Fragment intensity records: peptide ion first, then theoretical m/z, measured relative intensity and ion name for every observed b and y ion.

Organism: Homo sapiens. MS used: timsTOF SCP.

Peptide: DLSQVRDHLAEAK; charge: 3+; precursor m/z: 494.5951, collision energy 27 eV
266.160	85	y5^2+
316.150	74	b3
334.690	77	y6^2+
392.203	100	y7^2+
418.230	62	y4
470.254	73	y8^2+
476.236	82	b8^2+
519.788	76	y9^2+
531.314	52	y5
532.778	87	b9^2+
583.817	36	y10^2+
627.333	85	y11^2+
632.818	83	b11^2+
668.373	49	y6
683.875	52	y12^2+
1135.585	84	b10

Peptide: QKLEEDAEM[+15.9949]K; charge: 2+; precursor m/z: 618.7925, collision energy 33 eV
294.148	100	y2
370.245	63	b3
494.228	42	y4
499.287	35	b4
609.255	36	y5
628.330	37	b5
738.297	41	y6
867.340	40	y7
943.437	25	b8
980.424	62	y8

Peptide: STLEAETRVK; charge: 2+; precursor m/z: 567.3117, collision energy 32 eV
502.251	93	b5
503.330	100	y4
632.373	92	y5
703.410	71	y6
832.452	66	y7
945.536	56	y8

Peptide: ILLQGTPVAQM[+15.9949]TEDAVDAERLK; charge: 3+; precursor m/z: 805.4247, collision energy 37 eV
227.175	100	b2
340.259	48	b3
468.318	93	b4
525.340	79	b5
626.387	41	b6
761.364	57	y13^2+
846.417	79	y15^2+
894.943	68	y16^2+
945.467	48	y17^2+
973.978	62	y18^2+
1038.007	70	y19^2+
1094.549	85	y20^2+

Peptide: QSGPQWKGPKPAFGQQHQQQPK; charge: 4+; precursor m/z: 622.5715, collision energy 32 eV
244.166	73	y2
370.172	89	b4
447.233	67	y7^2+
613.307	89	y10^2+
628.341	50	y5
648.826	60	y11^2+
697.352	75	y12^2+
765.400	29	y6
812.405	95	b7
930.469	75	b17^2+
995.524	100	y17^2+

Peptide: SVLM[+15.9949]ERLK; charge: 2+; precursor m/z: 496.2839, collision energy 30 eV
260.197	17	y2
300.192	57	b3
416.298	73	y3
545.341	85	y4
692.376	67	y5
732.371	77	b6
805.460	100	y6

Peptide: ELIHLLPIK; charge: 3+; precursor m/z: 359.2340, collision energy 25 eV
260.197	39	y2
357.250	90	y3
360.742	100	y6^2+
417.284	98	y7^2+
470.334	18	y4
493.277	57	b4
583.418	76	y5
606.361	96	b5
720.477	97	y6

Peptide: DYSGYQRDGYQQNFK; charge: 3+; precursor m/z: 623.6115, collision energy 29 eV
279.098	25	b2
366.130	6	b3
408.224	29	y3
536.283	25	y4
578.281	38	y9^2+
642.310	30	y10^2+
664.341	22	y5
714.273	22	b6
723.842	24	y11^2+
752.352	68	y12^2+
795.868	100	y13^2+
877.400	22	y14^2+
1042.422	14	b9
1205.486	3	b10

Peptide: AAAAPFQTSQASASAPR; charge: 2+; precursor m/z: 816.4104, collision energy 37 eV
285.156	41	b4
343.209	79	y3
430.241	63	y4
501.278	93	y5
529.277	75	b6
588.310	44	y6
659.347	100	y7
758.383	98	b8
787.406	75	y8
874.438	50	y9
973.474	84	b10
975.485	82	y10
1044.511	62	b11
1103.544	9	y11
1347.665	48	y13

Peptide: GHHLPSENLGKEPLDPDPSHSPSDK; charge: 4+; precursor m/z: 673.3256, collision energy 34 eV
332.147	46	b3
335.661	16	y6^2+
349.172	33	y3
379.177	45	y7^2+
379.683	34	b7^2+
427.704	98	y8^2+
436.704	97	b8^2+
445.231	81	b4
446.225	64	y4
485.217	42	y9^2+
521.757	48	b10^2+
533.257	37	y5
533.744	100	y10^2+
542.283	40	b5
585.804	50	b11^2+
591.257	42	y11^2+
650.326	36	b12^2+
670.315	20	y6
696.326	28	y13^2+
755.394	49	b14^2+
757.348	26	y7
758.358	15	b7
760.847	30	y14^2+
812.908	77	b15^2+
824.894	33	y15^2+
853.405	40	y16^2+
854.400	55	y8
872.401	29	b8
918.947	77	b17^2+
966.969	53	y18^2+
967.474	43	b18^2+
969.427	18	y9
985.485	50	b9
1031.490	20	y19^2+
1042.506	22	b10
1066.480	17	y10
1181.507	15	y11

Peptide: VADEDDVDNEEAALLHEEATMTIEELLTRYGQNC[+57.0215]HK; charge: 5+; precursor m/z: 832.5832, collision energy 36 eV
286.140	37	b3
415.182	55	b4
558.245	73	y4
638.814	70	y10^2+
645.236	5	b6
695.356	100	y11^2+
744.305	64	b7
759.878	87	y12^2+
824.399	72	y13^2+
859.332	27	b8
880.941	62	y14^2+
906.389	14	y7
931.465	52	y15^2+
1033.445	52	b19^2+
1083.028	35	y18^2+
1373.534	41	b13

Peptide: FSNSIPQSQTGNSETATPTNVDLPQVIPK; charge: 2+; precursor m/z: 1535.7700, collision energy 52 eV
357.250	9	y3
549.267	96	b5
681.429	100	y6
774.378	62	b7
1320.752	70	y12